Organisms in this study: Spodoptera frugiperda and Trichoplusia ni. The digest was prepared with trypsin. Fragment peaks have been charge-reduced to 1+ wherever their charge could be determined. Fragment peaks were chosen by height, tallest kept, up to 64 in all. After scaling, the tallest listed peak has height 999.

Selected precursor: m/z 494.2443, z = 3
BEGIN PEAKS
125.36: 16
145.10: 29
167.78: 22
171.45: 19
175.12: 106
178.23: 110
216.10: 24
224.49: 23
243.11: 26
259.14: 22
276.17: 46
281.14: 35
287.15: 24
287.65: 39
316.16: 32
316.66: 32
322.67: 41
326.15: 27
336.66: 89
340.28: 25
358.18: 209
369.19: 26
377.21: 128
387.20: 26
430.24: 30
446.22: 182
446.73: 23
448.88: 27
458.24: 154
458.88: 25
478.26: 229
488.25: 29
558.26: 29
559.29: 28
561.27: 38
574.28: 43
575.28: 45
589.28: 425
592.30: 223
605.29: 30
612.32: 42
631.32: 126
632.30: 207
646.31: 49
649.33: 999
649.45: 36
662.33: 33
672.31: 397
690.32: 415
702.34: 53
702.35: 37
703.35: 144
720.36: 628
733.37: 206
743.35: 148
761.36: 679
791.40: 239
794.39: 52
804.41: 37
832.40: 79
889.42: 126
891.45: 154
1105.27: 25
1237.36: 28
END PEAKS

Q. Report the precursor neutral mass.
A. In daltons, 1479.711, from (m/z − 1.00728) × 3.

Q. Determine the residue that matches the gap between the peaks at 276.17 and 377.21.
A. A difference of 101.04 is observed; it matches threonine (T), residue mass 101.05.

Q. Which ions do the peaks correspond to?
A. {"y1+ +R": 175.12, "y2+ +T": 276.17, "y3+ +T": 377.21, "y4+ +T": 478.26, "y5+ +N": 592.30, "y6+ +G": 649.33, "y7+ +A": 720.36, "y8+ +A": 791.40, "y9++ +T": 446.73, "b3+ +TRE": 387.20, "b4+ +A": 458.24, "b5+ +M": 589.28, "b6+ +T": 690.32, "b7+ +A": 761.36, "b8+ +A": 832.40, "b9+ +G": 889.42, "y2-NH3+": 259.14, "y5-NH3+": 575.28, "y5-H2O++": 287.65, "y6-H2O+": 631.32, "y6-NH3+": 632.30, "y6-H2O++": 316.16, "y6-NH3++": 316.66, "y7-H2O+": 702.35, "y7-NH3+": 703.35, "b3-H2O+": 369.19, "b6-H2O+": 672.31, "b6-H2O++": 336.66, "b7-H2O+": 743.35, "a4+": 430.24, "a6+": 662.33, "a7+": 733.37, "a8+": 804.41, "int. NT": 216.10, "int. AGN": 243.11}

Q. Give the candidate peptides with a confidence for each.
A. TREAMTAAGNTTTR
Certainty: confident

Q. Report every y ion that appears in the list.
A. y1, y2, y3, y4, y5, y6, y7, y8 and y9.